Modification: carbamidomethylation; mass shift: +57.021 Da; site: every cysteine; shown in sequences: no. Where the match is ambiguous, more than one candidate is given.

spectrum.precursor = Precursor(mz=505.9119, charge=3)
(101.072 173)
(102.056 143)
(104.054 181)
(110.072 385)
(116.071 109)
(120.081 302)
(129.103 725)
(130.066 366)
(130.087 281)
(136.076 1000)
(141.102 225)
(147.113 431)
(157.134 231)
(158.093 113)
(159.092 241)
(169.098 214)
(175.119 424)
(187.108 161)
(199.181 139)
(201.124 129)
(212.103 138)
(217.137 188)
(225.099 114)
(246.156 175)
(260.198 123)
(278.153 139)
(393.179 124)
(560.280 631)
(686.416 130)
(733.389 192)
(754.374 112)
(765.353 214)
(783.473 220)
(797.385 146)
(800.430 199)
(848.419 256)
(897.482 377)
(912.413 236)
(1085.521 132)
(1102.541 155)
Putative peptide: LADNPNHAEYLMK
Chance of being right: 90%
PTMs: none
Chemical formula: C66H102N18O21S
Mass error: -3.2 ppm
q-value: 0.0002
From protein: ABC transporter, putative (Tb08.26A17.190, Q57XF1)
Organism: Trypanosoma brucei
Order taken from the database: L1-N4, P5-H7, A8-L11
Assignments: [(102.056, "immonium E"), (104.054, "immonium M"), (110.072, "immonium H"), (129.103, "y1-H2O+"), (130.087, "y1-NH3+"), (136.076, "immonium Y"), (147.113, "y1+"), (157.134, "a2+"), (278.153, "y2+"), (754.374, "y6+"), (1085.521, "y9-NH3+"), (1102.541, "y9+")]

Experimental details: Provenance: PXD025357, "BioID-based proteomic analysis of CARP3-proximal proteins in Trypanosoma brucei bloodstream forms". Sample from Trypanosoma brucei. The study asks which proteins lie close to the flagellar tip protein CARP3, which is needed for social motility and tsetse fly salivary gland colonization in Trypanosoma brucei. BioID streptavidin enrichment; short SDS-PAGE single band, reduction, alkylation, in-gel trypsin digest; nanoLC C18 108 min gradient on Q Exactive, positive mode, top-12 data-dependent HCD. The sample: material: cells; time: bloodstream form. enzyme=trypsin. The mass spectrometer was Q Exactive. The software merged each recognised isotope cluster into one peak at charge 1.